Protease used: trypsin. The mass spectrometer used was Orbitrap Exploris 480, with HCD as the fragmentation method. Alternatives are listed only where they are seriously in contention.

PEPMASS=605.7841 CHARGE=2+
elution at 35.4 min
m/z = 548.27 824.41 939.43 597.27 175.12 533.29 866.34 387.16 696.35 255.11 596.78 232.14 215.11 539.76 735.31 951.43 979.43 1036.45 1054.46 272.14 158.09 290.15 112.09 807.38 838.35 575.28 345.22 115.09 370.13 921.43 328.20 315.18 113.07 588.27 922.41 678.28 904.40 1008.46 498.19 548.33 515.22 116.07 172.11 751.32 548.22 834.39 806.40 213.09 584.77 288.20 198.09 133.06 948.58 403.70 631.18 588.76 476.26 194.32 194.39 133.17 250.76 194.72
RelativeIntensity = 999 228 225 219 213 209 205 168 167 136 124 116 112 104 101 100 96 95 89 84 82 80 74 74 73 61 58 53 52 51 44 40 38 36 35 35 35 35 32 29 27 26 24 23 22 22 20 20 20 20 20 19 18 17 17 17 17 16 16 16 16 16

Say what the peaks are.
548.27	y9(2+)
824.41	y7
939.43	y8
597.27	precursor-17(2+)
175.12	y1
533.29	y5
866.34	b7
387.16	b3
696.35	y6
255.11	b2-17
596.78	precursor-18(2+)
232.14	y2
215.11	y2-17
539.76	y9-17(2+)
735.31	b6
951.43	a8
979.43	b8
1036.45	b9
272.14	b2
158.09	y1-17
112.09	immonium R-17
807.38	y7-17
838.35	a7
345.22	y3
370.13	b3-17
921.43	y8-18
328.20	y3-17
922.41	y8-17
678.28	b5
1008.46	a9
498.19	b4-17
515.22	b4
476.26	y4

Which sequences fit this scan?
DRDQYGMIGR (99%)

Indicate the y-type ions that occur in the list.
y1, y2, y3, y4, y5, y6, y7, y8 and y9.

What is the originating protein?
Oleosin Bn-V (P29109, Brassica napus), residues 20 to 29.